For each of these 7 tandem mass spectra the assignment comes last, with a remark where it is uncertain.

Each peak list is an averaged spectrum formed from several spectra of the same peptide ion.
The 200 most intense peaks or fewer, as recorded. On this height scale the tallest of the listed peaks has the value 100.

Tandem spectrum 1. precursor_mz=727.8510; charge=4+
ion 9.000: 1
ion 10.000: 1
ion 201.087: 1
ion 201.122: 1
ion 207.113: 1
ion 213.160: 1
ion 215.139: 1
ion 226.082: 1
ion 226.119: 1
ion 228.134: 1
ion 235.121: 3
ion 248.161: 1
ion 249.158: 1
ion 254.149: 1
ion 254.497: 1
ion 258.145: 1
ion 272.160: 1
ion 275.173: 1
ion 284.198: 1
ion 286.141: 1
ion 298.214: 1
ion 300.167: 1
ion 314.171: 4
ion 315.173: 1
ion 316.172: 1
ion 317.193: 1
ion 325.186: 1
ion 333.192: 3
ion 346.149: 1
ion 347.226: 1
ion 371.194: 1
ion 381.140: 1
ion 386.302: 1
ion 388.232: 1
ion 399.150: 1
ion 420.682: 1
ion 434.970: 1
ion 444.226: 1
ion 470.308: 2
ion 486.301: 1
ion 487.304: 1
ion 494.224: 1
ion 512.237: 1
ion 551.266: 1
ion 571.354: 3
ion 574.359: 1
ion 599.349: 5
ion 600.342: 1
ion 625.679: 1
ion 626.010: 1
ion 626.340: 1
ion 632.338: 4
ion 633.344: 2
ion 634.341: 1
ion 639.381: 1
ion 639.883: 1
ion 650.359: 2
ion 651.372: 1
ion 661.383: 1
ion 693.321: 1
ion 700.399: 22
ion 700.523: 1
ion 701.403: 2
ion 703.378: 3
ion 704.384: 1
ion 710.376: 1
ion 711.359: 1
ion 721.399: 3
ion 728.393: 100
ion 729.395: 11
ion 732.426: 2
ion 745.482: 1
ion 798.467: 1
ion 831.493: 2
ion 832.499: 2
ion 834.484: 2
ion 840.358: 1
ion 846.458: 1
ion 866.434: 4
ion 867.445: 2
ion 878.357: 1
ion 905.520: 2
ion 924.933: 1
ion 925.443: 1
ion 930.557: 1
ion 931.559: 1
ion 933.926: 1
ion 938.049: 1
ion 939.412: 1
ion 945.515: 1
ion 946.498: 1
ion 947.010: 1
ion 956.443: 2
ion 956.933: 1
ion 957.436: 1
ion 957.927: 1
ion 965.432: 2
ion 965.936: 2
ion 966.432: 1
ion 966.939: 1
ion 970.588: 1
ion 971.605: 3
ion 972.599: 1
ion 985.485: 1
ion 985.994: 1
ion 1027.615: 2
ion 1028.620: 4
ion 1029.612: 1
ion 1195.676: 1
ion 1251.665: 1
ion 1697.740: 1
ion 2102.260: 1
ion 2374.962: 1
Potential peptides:
- HPELTDM[+15.9949]VIFRENSEDIYAGIEWK (confidence 90%)
Matched intensity: 16%
From protein: Isocitrate dehydrogenase [NADP] (icd, P08200)
Position in protein: 143-166
Protein's organism: Escherichia coli
Assignments:
- 333.192: y2
- 632.338: y5
- 703.378: y6
- 866.434: y7
- 985.485: y16(2+)
- 235.121: b2
- 693.321: b6
- 840.358: b7
- 420.682: b7(2+)
- 939.412: b8
- 965.432: b16(2+)
- 444.226: y3-H2O
- 346.149: b3-H2O
- 956.443: b16-H2O(2+)
- 956.933: b16-NH3(2+)
- 371.194: int AGIE
- 633.344: y5 13C
- 634.341: y5 13C2
- 704.384: y6 13C
- 867.445: y7 13C
- 957.436: b16-NH3(2+) 13C
- 957.927: b16-NH3(2+) 13C2
- 965.936: b16(2+) 13C
- 966.432: b16(2+) 13C2
- 966.939: b16(2+) 13C3
- 985.994: y16(2+) 13C

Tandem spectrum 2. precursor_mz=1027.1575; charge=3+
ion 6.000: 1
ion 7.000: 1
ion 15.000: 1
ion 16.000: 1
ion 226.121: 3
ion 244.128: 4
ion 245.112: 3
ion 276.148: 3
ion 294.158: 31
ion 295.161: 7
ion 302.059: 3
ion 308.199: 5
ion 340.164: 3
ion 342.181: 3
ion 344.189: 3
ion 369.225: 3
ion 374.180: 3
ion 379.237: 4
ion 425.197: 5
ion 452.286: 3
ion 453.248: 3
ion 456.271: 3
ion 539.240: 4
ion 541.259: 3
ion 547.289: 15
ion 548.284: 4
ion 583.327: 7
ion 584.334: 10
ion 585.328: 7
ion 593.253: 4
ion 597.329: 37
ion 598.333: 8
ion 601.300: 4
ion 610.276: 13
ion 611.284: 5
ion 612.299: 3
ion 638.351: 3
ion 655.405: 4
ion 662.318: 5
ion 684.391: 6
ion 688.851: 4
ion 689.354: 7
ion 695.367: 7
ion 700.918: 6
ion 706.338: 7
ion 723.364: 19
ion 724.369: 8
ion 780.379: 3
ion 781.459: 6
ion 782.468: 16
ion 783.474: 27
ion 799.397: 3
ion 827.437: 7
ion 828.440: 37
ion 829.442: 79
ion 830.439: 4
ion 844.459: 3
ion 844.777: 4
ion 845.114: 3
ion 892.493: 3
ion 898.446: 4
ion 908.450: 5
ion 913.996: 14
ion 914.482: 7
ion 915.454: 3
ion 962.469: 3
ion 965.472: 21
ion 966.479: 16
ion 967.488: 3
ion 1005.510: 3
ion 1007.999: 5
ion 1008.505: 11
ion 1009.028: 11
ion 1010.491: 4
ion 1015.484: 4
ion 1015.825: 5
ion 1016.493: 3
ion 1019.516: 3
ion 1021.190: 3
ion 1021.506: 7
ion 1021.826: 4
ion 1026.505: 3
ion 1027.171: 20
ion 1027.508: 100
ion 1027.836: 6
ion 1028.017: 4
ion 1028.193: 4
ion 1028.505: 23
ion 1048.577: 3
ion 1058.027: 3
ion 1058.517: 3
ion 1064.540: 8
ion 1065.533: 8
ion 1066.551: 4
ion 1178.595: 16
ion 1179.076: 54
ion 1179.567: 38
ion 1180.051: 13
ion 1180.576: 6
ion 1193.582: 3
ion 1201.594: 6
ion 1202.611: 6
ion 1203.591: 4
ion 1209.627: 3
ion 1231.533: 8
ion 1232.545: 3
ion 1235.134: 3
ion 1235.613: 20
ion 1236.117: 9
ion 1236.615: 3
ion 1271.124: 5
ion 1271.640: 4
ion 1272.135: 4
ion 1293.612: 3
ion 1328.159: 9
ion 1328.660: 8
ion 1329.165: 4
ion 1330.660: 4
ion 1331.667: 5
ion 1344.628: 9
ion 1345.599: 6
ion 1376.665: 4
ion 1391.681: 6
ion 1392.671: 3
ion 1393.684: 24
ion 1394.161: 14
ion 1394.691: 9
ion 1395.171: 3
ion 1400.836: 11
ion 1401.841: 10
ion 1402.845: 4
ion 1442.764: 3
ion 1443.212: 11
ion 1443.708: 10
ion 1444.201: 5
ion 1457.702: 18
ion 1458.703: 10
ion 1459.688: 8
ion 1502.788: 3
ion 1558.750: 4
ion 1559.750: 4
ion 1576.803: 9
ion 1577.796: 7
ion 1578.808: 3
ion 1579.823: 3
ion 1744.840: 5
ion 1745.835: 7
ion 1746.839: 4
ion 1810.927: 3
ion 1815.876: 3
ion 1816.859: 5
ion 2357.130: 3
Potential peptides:
- GHVMN[+0.9840]ALPEDAKAWVEEHVGFVDSAVDR (confidence 99%)
Matched intensity: 29%
From protein: Mannitol-1-phosphate 5-dehydrogenase (mtlD, P09424)
Position in protein: 132-159
Protein's organism: Escherichia coli
Assignments:
- 547.289: y5
- 662.318: y6
- 908.450: y8
- 965.472: y9
- 1064.540: y10
- 1201.594: y11
- 601.300: y11(2+)
- 1330.660: y12
- 1459.688: y13
- 1558.750: y14
- 1744.840: y15
- 1815.876: y16
- 1007.999: y18(2+)
- 1178.595: y21(2+)
- 1235.134: y22(2+)
- 1328.159: y24(2+)
- 1393.684: y25(2+)
- 1443.212: y26(2+)
- 962.469: y26(3+)
- 294.158: b3
- 425.197: b4
- 1008.505: b18(2+)
- 1058.027: b19(2+)
- 1209.627: b22(2+)
- 1502.788: y27-H2O(2+)
- 276.148: b3-H2O
- 593.253: b6-H2O
- 706.338: b7-H2O
- 1021.190: prec-H2O(3+)
- 1021.506: prec-NH3(3+)
- 1027.171: prec(3+)
- 541.259: int PEDAK
- 612.299: int PEDAKA
- 295.161: b3 13C
- 548.284: y5 13C
- 966.479: y9 13C
- 967.488: y9 13C2
- 1021.826: prec-NH3(3+) 13C
- 1058.517: b19(2+) 13C
- 1065.533: y10 13C
- 1066.551: y10 13C2
- 1202.611: y11 13C
- 1328.660: y24(2+) 13C
- 1329.165: y24(2+) 13C2
- 1331.667: y12 13C
- 1443.708: y26(2+) 13C
- 1444.201: y26(2+) 13C2
- 1559.750: y14 13C
- 1745.835: y15 13C
- 1746.839: y15 13C2
- 1816.859: y16 13C

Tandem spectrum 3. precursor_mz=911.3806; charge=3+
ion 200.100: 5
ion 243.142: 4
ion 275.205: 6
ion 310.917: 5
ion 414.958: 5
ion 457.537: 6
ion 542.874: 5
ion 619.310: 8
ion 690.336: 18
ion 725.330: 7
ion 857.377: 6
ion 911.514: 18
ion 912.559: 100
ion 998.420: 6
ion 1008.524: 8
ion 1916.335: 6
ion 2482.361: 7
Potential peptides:
- HMDDIISGEFSSGM[+15.9949]M[+15.9949]ADWANDDKK (confidence 55%)
Assignments:
- 275.205: y2
- 619.310: y5
- 690.336: y6
- 725.330: b6
- 998.420: b9

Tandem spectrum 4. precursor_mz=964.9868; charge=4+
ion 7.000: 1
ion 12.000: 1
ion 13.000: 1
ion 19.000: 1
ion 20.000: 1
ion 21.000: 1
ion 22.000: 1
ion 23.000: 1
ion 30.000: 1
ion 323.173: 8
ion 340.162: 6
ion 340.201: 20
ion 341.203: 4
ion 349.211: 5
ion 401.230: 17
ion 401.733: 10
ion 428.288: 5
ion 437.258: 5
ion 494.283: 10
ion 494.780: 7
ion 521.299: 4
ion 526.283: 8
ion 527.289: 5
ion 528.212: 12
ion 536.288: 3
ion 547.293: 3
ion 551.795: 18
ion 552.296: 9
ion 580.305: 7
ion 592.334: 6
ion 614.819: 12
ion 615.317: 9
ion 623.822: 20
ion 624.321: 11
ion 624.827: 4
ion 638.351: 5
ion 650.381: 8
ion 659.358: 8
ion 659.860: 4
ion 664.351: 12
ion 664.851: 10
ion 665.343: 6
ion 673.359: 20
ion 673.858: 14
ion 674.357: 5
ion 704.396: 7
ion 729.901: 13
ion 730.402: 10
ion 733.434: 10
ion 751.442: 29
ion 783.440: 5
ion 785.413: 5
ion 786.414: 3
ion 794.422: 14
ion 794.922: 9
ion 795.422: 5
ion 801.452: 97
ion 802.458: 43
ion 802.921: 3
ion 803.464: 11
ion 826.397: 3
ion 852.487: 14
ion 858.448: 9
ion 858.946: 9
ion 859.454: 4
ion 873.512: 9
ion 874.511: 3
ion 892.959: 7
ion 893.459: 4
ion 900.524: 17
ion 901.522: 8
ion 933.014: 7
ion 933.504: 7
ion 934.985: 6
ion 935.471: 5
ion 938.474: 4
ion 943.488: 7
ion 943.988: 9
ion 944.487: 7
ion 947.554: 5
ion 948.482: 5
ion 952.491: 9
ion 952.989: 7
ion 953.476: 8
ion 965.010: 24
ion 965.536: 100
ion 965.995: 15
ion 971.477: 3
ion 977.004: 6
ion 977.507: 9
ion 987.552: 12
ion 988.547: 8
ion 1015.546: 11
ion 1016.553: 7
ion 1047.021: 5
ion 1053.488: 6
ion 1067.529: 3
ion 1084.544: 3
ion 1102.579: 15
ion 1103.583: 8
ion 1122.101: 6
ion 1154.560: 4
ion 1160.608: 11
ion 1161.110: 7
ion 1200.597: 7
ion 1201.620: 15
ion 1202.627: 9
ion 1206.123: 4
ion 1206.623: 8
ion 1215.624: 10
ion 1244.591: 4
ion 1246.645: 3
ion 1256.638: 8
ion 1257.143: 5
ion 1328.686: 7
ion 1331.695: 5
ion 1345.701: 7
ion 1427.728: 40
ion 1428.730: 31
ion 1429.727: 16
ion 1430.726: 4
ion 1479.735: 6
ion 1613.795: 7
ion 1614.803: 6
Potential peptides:
- HNLRAPLANN[+0.9840]GSVLEQSTPN[+0.9840]KWPEWDVPGGQLTTK (confidence 99%)
Matched intensity: 67%
From protein: Glucose-1-phosphatase (agp, P19926)
Position in protein: 40-74
Protein's organism: Escherichia coli
Assignments:
- 349.211: y3
- 704.396: y7
- 801.452: y8
- 401.230: y8(2+)
- 900.524: y9
- 1015.546: y10
- 1201.620: y11
- 1427.728: y13
- 1613.795: y14
- 977.507: y17(2+)
- 1256.638: y22(2+)
- 521.299: b4
- 592.334: b5
- 873.512: b8
- 437.258: b8(2+)
- 987.552: b9
- 494.283: b9(2+)
- 1102.579: b10
- 551.795: b10(2+)
- 580.305: b11(2+)
- 1246.645: b12
- 623.822: b12(2+)
- 1345.701: b13
- 673.359: b13(2+)
- 729.901: b14(2+)
- 794.422: b15(2+)
- 858.448: b16(2+)
- 952.491: b18(2+)
- 1215.624: b22(2+)
- 1328.686: b24(2+)
- 783.440: y8-H2O
- 614.819: b12-H2O(2+)
- 664.351: b13-H2O(2+)
- 785.413: b15-H2O(2+)
- 892.959: b17-H2O(2+)
- 943.488: b18-H2O(2+)
- 1206.623: b22-H2O(2+)
- 340.162: int PGGQ
- 528.212: int PEWD
- 624.321: int PN[+0.9840]KWP
- 401.733: y8(2+) 13C
- 494.780: b9(2+) 13C
- 552.296: b10(2+) 13C
- 615.317: b12-H2O(2+) 13C
- 664.851: b13-H2O(2+) 13C
- 665.343: b13-H2O(2+) 13C2
- 673.858: b13(2+) 13C
- 674.357: b13(2+) 13C2
- 730.402: b14(2+) 13C
- 794.922: b15(2+) 13C
- 795.422: b15(2+) 13C2
- 802.458: y8 13C
- 803.464: y8 13C2
- 858.946: b16(2+) 13C
- 859.454: b16(2+) 13C2
- 874.511: b8 13C
- 893.459: b17-H2O(2+) 13C
- 901.522: y9 13C
- 943.988: b18-H2O(2+) 13C
- 944.487: b18-H2O(2+) 13C2
- 952.989: b18(2+) 13C
- 953.476: b18(2+) 13C2
- 988.547: b9 13C
- 1016.553: y10 13C
- 1103.583: b10 13C
- 1202.627: y11 13C
- 1257.143: y22(2+) 13C
- 1428.730: y13 13C
- 1429.727: y13 13C2
- 1430.726: y13 13C3
- 1614.803: y14 13C

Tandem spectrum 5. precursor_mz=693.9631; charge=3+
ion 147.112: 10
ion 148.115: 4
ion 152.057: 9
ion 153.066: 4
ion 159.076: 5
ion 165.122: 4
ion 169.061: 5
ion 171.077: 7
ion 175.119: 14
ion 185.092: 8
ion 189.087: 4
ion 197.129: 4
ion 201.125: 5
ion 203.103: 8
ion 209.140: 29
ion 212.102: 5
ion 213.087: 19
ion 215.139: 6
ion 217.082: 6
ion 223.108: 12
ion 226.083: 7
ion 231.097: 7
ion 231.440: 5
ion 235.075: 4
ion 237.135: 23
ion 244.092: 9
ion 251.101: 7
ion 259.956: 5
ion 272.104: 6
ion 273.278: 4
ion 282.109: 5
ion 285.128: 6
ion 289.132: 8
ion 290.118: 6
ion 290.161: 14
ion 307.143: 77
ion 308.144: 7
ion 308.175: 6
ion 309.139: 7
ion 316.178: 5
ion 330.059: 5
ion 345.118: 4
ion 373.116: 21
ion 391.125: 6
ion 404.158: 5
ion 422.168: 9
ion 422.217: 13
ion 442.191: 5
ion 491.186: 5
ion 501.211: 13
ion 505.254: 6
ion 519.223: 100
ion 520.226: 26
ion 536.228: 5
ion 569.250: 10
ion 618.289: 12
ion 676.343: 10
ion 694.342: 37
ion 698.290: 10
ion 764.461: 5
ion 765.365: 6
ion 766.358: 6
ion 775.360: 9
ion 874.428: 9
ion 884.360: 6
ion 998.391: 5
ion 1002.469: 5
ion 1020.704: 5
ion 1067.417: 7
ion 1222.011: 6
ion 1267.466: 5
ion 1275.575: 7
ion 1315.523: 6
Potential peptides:
- HVANM[+15.9949]ENAN[+0.9840]STEFVPDC[+57.0215]K (confidence 55%)
- HVANM[+15.9949]EN[+0.9840]ANSTEFVPDC[+57.0215]K (confidence 45%)
The fragments leave the site open.
From protein: CTP synthase (pyrG, P0A7E5)
Position in protein: 392-409
Protein's organism: Escherichia coli
Assignments (best match):
- 147.112: y1
- 307.143: y2
- 422.168: y3
- 519.223: y4
- 618.289: y5
- 765.365: y6
- 237.135: b2
- 308.175: b3
- 422.217: b4
- 569.250: b5
- 285.128: b5(2+)
- 698.290: b6
- 442.191: b8(2+)
- 998.391: b9
- 1315.523: b12
- 289.132: y2-H2O
- 290.118: y2-NH3
- 404.158: y3-H2O
- 501.211: y4-H2O
- 290.161: b3-H2O
- 505.254: b5-CH4SO
- 491.186: b9-NH3(2+)
- 1067.417: b10-H2O
- 209.140: a2
- 171.077: int ST-H2O
- 185.092: int PD-CO
- 189.087: int ST
- 197.129: int VP
- 203.103: int TE-CO
- 213.087: int PD
- 226.083: int EN-H2O
- 231.097: int TE
- 244.092: int EN
- 373.116: int PDC[+57.0215]
- 391.125: int NM[+15.9949]E
- 308.144: y2 13C
- 520.226: y4 13C

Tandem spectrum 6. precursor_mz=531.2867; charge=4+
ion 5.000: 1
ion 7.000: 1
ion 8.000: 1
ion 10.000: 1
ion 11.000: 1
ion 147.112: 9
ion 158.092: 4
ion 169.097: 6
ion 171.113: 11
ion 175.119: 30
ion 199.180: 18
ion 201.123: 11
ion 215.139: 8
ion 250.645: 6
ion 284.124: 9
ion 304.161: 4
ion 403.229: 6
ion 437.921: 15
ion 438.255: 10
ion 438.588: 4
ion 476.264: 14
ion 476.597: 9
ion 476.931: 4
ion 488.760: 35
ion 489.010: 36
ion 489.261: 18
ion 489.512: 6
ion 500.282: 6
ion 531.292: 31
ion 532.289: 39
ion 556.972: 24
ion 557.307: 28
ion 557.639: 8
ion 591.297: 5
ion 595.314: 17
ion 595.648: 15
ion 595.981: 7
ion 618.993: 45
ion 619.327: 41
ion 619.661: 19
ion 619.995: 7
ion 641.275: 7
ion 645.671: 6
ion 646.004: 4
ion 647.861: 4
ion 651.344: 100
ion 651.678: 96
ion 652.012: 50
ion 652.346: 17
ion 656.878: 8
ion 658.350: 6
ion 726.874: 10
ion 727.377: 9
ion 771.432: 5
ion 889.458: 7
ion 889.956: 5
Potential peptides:
- GIPADLEDRRVEITGPVER (confidence 99%)
Matched intensity: 85%
From protein: Malate synthase A (aceB, P08997)
Position in protein: 82-100
Protein's organism: Escherichia coli
Assignments:
- 175.119: y1
- 304.161: y2
- 403.229: y3
- 500.282: y4
- 250.645: y4(2+)
- 557.307: y5
- 658.350: y6
- 771.432: y7
- 437.921: y11(3+)
- 476.264: y12(3+)
- 556.972: y14(3+)
- 595.314: y15(3+)
- 618.993: y16(3+)
- 651.344: y17(3+)
- 488.760: y17(4+)
- 171.113: b2
- 158.092: y1-NH3
- 647.861: y11-NH3(2+)
- 531.292: prec(4+)
- 169.097: int PA
- 215.139: int IT
- 284.124: int PAD
- 641.275: int PADLED
- 438.255: y11(3+) 13C
- 438.588: y11(3+) 13C2
- 476.597: y12(3+) 13C
- 476.931: y12(3+) 13C2
- 489.010: y17(4+) 13C
- 489.261: y17(4+) 13C2
- 489.512: y17(4+) 13C3
- 595.648: y15(3+) 13C
- 595.981: y15(3+) 13C2
- 619.327: y16(3+) 13C
- 619.661: y16(3+) 13C2
- 619.995: y16(3+) 13C3
- 651.678: y17(3+) 13C
- 652.012: y17(3+) 13C2
- 652.346: y17(3+) 13C3

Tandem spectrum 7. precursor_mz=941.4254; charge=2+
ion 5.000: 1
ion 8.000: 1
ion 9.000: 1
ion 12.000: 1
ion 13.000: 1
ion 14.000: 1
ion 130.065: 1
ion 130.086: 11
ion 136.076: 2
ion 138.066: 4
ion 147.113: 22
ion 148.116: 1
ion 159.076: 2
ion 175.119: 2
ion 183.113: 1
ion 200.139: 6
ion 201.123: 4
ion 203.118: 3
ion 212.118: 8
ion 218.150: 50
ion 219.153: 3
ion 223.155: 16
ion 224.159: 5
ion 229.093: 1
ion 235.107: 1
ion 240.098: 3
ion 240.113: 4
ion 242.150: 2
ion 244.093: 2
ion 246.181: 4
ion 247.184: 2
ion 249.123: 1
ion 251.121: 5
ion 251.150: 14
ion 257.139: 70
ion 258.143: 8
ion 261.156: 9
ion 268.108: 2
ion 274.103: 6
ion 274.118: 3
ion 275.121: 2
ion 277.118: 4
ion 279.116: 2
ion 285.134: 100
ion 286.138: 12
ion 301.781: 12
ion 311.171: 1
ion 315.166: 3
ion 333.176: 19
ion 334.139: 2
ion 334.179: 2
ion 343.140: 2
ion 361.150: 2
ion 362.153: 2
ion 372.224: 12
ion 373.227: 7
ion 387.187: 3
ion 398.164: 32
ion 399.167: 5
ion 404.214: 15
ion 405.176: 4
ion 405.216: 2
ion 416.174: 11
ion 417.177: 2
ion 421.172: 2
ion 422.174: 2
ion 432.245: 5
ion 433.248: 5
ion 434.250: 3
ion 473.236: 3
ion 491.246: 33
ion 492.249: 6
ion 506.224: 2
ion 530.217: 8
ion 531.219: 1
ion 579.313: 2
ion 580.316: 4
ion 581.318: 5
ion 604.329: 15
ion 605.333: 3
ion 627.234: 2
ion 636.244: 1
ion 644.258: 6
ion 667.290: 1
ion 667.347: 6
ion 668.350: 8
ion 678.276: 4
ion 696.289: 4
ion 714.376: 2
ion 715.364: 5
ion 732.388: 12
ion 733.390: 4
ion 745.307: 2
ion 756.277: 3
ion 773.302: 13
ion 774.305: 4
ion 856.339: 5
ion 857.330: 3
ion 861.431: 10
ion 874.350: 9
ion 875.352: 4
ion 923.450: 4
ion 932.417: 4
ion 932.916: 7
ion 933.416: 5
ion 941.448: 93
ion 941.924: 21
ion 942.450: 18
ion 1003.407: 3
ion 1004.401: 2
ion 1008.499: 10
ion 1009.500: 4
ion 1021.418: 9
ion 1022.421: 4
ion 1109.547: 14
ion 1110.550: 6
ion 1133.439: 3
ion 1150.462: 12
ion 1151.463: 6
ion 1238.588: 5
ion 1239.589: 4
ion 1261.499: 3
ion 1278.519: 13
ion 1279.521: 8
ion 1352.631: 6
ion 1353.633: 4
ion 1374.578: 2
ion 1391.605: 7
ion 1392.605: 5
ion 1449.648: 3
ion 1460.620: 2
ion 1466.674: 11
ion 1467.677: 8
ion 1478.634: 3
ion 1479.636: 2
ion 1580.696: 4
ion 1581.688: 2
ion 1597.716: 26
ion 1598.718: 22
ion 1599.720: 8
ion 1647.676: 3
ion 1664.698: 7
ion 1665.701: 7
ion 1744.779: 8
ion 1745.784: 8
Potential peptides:
- HFMNNETFEQLSADAK (confidence 99%)
Matched intensity: 72%
From protein: Elongation factor P (efp, P0A6N4)
Position in protein: 83-98
Protein's organism: Escherichia coli
Assignments:
- 147.113: y1
- 218.150: y2
- 333.176: y3
- 404.214: y4
- 491.246: y5
- 604.329: y6
- 732.388: y7
- 861.431: y8
- 1008.499: y9
- 1109.547: y10
- 1238.588: y11
- 1352.631: y12
- 1466.674: y13
- 1597.716: y14
- 1744.779: y15
- 285.134: b2
- 416.174: b3
- 530.217: b4
- 644.258: b5
- 773.302: b6
- 874.350: b7
- 1021.418: b8
- 1150.462: b9
- 1278.519: b10
- 1391.605: b11
- 1478.634: b12
- 1664.698: b14
- 130.086: y1-NH3
- 200.139: y2-H2O
- 201.123: y2-NH3
- 315.166: y3-H2O
- 387.187: y4-NH3
- 473.236: y5-H2O
- 714.376: y7-H2O
- 715.364: y7-NH3
- 1449.648: y13-NH3
- 1580.696: y14-NH3
- 398.164: b3-H2O
- 627.234: b5-NH3
- 756.277: b6-NH3
- 856.339: b7-H2O
- 857.330: b7-NH3
- 1003.407: b8-H2O
- 1133.439: b9-NH3
- 1261.499: b10-NH3
- 1374.578: b11-NH3
- 1460.620: b12-H2O
- 1647.676: b14-NH3
- 257.139: a2
- 745.307: a6
- 932.417: prec-H2O(2+)
- 932.916: prec-NH3(2+)
- 159.076: int SA
- 229.093: int NN
- 242.150: int QL
- 244.093: int NE
- 249.123: int TF
- 251.121: int FM-CO
- 274.103: int SAD
- 277.118: int FE
- 279.116: int FM
- 405.176: int FEQ
- 506.224: int TFEQ
- 148.116: y1 13C
- 219.153: y2 13C
- 258.143: a2 13C
- 286.138: b2 13C
- 334.179: y3 13C
- 399.167: b3-H2O 13C
- 405.216: y4 13C
- 417.177: b3 13C
- 492.249: y5 13C
- 531.219: b4 13C
- 605.333: y6 13C
- 733.390: y7 13C
- 774.305: b6 13C
- 875.352: b7 13C
- 933.416: prec-NH3(2+) 13C
- 1004.401: b8-H2O 13C
- 1009.500: y9 13C
- 1022.421: b8 13C
- 1110.550: y10 13C
- 1151.463: b9 13C
- 1239.589: y11 13C
- 1279.521: b10 13C
- 1353.633: y12 13C
- 1392.605: b11 13C
- 1467.677: y13 13C
- 1479.636: b12 13C
- 1581.688: y14-NH3 13C
- 1598.718: y14 13C
- 1599.720: y14 13C2
- 1665.701: b14 13C
- 1745.784: y15 13C

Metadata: Species: Escherichia coli. Fragmentation | HCD.